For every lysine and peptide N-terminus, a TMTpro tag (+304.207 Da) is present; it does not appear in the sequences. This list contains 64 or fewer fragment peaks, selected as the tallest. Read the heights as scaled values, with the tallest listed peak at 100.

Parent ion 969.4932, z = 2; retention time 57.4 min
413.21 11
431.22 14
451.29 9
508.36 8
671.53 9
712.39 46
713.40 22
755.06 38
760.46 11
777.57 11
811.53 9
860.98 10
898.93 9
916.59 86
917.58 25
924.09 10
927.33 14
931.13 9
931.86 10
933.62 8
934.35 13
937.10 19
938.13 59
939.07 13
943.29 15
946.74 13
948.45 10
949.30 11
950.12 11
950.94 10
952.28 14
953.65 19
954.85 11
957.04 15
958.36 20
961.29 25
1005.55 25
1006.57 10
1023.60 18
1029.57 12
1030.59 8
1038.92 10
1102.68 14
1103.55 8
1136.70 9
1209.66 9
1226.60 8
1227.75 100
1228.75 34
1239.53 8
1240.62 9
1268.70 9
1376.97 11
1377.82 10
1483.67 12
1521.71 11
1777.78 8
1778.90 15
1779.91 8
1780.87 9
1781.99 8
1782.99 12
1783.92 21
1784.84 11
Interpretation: QQHLSSLQDYMQR, 0.90
Modifications: only the fixed ones
Error: -1.6 ppm
Matched intensity: 13%
Cleavages seen: 5 of 12
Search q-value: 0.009
Protein's organism: Homo sapiens
Explained peaks: 712.39 = y5; 953.65 = y7 +LQ; 1240.62 = y10 +LSS; 811.53 = b4; 1226.60 = b8; 671.53 = b9^2 +D; 1209.66 = b8-17; 713.40 = y5+i; 954.85 = y7+i

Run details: This one is from Homo sapiens. Recorded for this sample: strain: HEK293T; material: cultured cells; extract: AHA-labelled newly synthesized proteins, streptavidin enrichment. Enzyme: trypsin. Instrument and fragmentation method: Orbitrap Fusion Lumos, CID. Fragment tolerance: 0.5 m/z.